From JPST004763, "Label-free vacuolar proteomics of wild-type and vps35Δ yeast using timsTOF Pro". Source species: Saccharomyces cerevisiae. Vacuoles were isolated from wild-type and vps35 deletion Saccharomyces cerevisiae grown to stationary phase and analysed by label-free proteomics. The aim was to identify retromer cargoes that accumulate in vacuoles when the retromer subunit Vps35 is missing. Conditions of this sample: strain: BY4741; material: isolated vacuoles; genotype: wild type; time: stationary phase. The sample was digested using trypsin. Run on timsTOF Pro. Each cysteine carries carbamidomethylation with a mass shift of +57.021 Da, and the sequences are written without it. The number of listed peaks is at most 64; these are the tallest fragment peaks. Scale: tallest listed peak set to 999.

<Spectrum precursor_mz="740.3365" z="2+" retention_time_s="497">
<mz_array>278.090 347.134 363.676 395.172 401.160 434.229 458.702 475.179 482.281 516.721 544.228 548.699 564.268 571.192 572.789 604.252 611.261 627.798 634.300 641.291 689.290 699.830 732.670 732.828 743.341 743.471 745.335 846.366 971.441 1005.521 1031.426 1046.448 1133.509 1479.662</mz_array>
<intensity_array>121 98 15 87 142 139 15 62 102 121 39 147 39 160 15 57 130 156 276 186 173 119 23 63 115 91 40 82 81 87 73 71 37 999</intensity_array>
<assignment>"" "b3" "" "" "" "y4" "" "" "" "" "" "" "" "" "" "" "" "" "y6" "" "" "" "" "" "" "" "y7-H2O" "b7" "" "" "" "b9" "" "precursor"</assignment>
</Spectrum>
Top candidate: AQM(+15.99)EQLEAEEASK, very likely, 90%
Mass error: +1.7 ppm
Intensity explained: 41%
Taxon: Saccharomyces cerevisiae
Order not fixed by the main ion series: A1-M3, E4-E7, A8-E9, E10-K13